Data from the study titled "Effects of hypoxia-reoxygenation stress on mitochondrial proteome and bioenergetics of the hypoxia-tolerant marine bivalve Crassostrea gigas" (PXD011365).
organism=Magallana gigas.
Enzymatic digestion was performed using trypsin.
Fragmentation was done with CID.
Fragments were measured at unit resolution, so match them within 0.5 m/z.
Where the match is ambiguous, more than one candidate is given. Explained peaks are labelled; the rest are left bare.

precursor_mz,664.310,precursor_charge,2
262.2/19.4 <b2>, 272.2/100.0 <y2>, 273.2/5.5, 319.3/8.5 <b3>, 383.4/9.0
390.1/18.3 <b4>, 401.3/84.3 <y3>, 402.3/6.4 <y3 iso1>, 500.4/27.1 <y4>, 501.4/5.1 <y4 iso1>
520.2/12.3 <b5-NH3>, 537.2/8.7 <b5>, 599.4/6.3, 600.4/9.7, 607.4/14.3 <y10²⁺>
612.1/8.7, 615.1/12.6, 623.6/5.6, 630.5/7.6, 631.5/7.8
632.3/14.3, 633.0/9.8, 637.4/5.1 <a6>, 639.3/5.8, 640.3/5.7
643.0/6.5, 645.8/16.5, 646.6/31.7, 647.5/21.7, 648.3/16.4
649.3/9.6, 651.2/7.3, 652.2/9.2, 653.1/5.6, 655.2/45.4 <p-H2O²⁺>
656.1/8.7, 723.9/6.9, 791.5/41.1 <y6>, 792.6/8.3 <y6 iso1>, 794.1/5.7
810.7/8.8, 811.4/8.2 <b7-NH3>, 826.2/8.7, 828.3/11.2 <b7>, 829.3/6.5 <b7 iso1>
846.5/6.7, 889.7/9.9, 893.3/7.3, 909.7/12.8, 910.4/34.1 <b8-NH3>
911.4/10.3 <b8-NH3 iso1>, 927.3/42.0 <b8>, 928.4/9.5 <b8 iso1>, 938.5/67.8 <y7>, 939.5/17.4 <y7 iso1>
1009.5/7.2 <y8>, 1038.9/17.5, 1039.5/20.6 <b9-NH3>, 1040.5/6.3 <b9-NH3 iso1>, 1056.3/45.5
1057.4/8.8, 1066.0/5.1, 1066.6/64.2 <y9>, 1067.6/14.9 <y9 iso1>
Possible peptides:
#1 NM(ox)GAFQYVEPR - 0.99
PTMs: oxidation on M2 | Share of listed intensity explained: 65% | Bonds covered: 8 of 10 | Observed mass: 1326.605 Da | Residues the ladder does not order: Q6-Y7, P10-R11